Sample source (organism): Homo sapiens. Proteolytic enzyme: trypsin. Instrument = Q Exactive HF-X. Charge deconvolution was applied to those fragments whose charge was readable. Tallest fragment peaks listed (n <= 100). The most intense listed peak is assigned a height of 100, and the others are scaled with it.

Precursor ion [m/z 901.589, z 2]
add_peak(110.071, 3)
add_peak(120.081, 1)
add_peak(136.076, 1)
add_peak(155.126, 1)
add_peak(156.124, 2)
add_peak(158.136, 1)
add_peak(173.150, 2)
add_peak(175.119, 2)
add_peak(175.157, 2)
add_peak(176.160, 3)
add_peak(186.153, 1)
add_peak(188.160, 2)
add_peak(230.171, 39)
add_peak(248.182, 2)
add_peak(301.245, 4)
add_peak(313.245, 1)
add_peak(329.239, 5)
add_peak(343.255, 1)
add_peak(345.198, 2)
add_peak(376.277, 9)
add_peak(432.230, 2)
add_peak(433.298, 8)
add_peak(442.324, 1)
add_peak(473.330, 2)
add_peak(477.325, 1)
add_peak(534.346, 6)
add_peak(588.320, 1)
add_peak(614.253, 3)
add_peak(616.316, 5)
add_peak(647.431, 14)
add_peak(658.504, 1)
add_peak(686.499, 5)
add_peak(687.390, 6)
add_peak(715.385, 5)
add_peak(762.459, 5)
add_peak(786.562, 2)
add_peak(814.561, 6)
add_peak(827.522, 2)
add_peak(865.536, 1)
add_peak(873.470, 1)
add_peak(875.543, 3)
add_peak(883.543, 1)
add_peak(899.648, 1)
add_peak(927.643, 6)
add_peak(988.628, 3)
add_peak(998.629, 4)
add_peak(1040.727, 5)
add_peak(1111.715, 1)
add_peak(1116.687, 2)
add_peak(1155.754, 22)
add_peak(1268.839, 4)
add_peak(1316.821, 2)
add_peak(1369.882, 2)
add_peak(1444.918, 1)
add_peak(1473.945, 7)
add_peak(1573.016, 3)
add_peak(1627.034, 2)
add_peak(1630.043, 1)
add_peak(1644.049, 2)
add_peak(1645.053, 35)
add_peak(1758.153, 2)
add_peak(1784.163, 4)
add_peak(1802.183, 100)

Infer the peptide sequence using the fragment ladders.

Neutral precursor mass: 1801.163 Da, from m/z 901.589 at charge 2+.

y series, read from the C-terminus, beginning at water plus a proton (19.018):
y1 376.277: +357.259 = K(+229.16)
y2 433.298: +57.021 = G
y3 534.346: +101.048 = T
y4 647.431: +113.085 = L/I
y5 762.459: +115.028 = D
y6 875.543: +113.084 = L/I
y7 988.628: +113.085 = L/I
y8 1116.687: +128.059 = Q
y9 1473.945: +357.258 = K(+229.16)
Interval from the last y ion to the full peptide (MH+): 328.23 = V with the terminal +229.16

The b-ion series, read from the N-terminus, with a start of 1.007 (one proton):
b1 329.239: +328.232 = V with the terminal +229.16
b2 686.499: +357.260 = K(+229.16)
b3 814.561: +128.062 = Q
b4 927.643: +113.082 = L/I
b5 1040.727: +113.084 = L/I
b6 1155.754: +115.027 = D
b7 1268.839: +113.085 = L/I
b8 1369.882: +101.043 = T
Mass difference, last b ion to MH+ minus H2O: 414.28 = a gap, perhaps G + K(+229.16)

It matches [+229.1629]-VK[+229.1629]QLIDITGK[+229.1629], which is 1801.165 Da by calculation. The ladders do not distinguish L from I.

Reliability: firm
Peaks accounted for: y1 = 376.277, y2 = 433.298, y3 = 534.346, y4 = 647.431, y5 = 762.459, y6 = 875.543, y7 = 988.628, y8 = 1116.687, y9 = 1473.945, b1 = 329.239, b2 = 686.499, b3 = 814.561, b4 = 927.643, b5 = 1040.727, b6 = 1155.754, b7 = 1268.839, b8 = 1369.882, a1 = 301.245, a2 = 658.504, a3 = 786.562, a4 = 899.648, parent = 1802.183, tag ion = 230.171